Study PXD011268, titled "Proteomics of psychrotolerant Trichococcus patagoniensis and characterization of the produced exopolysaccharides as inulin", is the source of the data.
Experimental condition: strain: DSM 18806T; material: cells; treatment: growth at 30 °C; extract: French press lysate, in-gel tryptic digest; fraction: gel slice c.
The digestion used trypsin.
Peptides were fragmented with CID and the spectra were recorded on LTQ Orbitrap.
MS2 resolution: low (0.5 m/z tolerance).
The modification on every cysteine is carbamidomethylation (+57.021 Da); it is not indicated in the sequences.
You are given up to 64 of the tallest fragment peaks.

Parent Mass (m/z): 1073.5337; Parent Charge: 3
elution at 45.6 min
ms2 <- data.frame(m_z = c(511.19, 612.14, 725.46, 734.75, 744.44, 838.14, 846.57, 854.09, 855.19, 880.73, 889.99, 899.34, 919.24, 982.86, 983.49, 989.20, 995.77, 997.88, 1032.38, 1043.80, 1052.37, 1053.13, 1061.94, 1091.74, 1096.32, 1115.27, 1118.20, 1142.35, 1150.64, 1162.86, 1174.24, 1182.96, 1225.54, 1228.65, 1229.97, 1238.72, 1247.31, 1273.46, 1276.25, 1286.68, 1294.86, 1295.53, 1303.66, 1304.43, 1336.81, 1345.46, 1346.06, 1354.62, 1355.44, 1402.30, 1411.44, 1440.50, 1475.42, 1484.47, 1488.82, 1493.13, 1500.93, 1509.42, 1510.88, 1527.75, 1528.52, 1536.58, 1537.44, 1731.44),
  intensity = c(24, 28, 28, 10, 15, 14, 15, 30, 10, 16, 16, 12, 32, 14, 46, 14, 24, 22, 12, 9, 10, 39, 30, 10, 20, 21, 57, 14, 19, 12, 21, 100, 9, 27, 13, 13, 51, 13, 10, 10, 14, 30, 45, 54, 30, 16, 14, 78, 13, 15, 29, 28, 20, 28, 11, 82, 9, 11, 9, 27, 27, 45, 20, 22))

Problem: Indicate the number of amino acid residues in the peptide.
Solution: Length: 29 residues.

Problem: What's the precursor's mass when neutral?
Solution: The value is 3217.579 Da, the product of (m/z − 1.00728) and 3.

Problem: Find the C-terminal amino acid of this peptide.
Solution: Lysine, symbol K.

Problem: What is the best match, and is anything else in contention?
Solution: FALENGMRPVIGTTGFSSEQLEELTNYSK
Conf.: secure

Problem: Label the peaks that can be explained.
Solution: y4 511.19, y5 612.14, y6 725.46, b14++ 744.44, b16++ 846.57, b17++ 889.99, b8 919.24, y8 983.49, y18++ 995.77, b19++ 997.88, y19++ 1052.37, b20++ 1061.94, y9 1096.32, b21++ 1118.20, y21++ 1150.64, b22-H2O++ 1174.24, b22++ 1182.96, b11 or y22++ 1228.65, b23-H2O++ 1238.72, b23++ 1247.31, b24-H2O++ or b24-NH3++ 1295.53, b24++ 1304.43, b25++ 1354.62, y12 1440.50, b27++ 1493.13, y27++ 1500.93, y28++ or b28++ 1536.58

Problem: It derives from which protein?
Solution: 4-hydroxy-tetrahydrodipicolinate reductase (dapB, A0A2T5ILL8), residues 85 to 113.

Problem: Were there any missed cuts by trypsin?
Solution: Missed sites: 0.

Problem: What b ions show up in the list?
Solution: b8, b14, b16, b17, b19, b20, b21, b22, b23, b24, b25 and b27.